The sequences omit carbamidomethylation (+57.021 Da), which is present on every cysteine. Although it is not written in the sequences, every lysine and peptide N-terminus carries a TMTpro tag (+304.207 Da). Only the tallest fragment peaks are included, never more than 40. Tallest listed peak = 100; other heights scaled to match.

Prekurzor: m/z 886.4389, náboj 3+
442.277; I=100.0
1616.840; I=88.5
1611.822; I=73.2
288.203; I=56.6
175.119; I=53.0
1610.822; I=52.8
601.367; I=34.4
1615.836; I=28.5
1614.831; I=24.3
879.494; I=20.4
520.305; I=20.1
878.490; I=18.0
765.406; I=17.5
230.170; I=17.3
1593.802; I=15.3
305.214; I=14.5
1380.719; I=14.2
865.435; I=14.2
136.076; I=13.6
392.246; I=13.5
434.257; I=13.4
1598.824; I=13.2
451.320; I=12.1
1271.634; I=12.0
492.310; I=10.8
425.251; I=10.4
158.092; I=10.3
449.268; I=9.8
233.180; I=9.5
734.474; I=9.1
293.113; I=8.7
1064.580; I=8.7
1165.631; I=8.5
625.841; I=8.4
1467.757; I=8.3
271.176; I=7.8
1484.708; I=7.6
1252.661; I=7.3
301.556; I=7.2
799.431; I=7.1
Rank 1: EFAFLDM[Oxidation]PDGGQGISSQDGPLR (confidence 0.90)
Elemental formula: C109[13C]7H178N28[15N]2O39S; Theoretical neutral mass: 2656.2764 Da; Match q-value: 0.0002; Taxon: Rattus norvegicus; Precursor neutral mass: 2656.295 Da; Residues the ladder does not order: F2-F4, L5-P8, D9-D18, G19-P20
Labelled peaks:
ion	m/z
y1-NH3	158.092
y1	175.119
y2-NH3	271.176
y2	288.203
cleaved tag	305.214
y4-NH3	425.251
b1	434.257
y4	442.277
b4	799.431
b8	1271.634

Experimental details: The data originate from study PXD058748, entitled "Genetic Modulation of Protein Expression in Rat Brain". Sampled organism(s): Rattus norvegicus. Conditions of this sample: material: whole brain. Proteolytic enzyme: trypsin. Spectra were recorded on Orbitrap Fusion using HCD fragmentation.